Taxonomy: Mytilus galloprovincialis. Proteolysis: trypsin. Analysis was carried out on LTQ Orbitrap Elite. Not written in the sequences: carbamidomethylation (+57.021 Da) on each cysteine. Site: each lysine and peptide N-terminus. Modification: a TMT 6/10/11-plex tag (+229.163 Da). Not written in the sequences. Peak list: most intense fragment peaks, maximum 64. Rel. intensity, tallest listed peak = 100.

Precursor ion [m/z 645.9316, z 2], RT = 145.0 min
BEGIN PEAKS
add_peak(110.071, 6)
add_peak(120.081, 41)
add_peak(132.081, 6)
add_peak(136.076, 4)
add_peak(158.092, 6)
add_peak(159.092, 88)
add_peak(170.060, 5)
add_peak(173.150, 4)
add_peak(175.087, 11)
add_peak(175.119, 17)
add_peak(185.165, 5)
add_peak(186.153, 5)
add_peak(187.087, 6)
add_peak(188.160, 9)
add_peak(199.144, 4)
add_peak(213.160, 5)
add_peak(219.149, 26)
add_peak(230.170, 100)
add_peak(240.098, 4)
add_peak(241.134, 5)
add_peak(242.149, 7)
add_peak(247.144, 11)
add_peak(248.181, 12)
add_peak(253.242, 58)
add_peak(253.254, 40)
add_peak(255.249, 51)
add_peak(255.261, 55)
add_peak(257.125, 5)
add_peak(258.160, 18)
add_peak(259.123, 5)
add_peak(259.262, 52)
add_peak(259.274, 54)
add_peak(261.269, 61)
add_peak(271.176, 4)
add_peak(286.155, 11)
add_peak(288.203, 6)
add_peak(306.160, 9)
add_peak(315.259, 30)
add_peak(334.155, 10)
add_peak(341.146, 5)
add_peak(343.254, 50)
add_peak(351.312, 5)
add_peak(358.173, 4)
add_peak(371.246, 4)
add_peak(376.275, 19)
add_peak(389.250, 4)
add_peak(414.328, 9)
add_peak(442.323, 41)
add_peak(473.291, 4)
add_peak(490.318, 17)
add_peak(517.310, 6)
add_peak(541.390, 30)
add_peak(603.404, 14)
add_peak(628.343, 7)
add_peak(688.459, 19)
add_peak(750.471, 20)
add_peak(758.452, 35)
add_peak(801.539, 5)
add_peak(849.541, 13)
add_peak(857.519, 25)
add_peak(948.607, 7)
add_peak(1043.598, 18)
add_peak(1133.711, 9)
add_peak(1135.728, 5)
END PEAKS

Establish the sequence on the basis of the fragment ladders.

Precursor m/z = 645.9316, charge = 2+, neutral mass = 1289.849 Da.

y series, C-terminal residue first, counted from water plus a proton (19.018):
y1 376.275: +357.257 = K(+229.16)
y2 490.318: +114.043 = N
y3 603.404: +113.086 = L/I
y4 750.471: +147.067 = F
y5 849.541: +99.070 = V
y6 948.607: +99.066 = V
From the last y ion to the intact peptide (MH+): 342.25 = L/I with the terminal +229.16

b series, N-terminal residue first, counted from a proton (1.007):
b1 343.254: +342.247 = L/I with the terminal +229.16
b2 442.323: +99.069 = V
b3 541.390: +99.067 = V
b4 688.459: +147.069 = F
b5 801.539: +113.080 = L/I
Interval from the last b ion to the full peptide (MH+ less H2O): 471.31 = tentatively K(+229.16) + N, order unknown

Assigned peptide LVVFLNK, theoretical mass 1289.848 Da. Caveat: nothing in these steps tells L from I.

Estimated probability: 0.99
Ions assigned:
F immonium 120.081
whole tag 230.170
a1 315.259
b1 343.254
y1 376.275
a2 414.328
b2 442.323
y2-NH3 473.291
y2 490.318
b3 541.390
y3 603.404
b4 688.459
y4 750.471
b5 801.539
y5 849.541
y6 948.607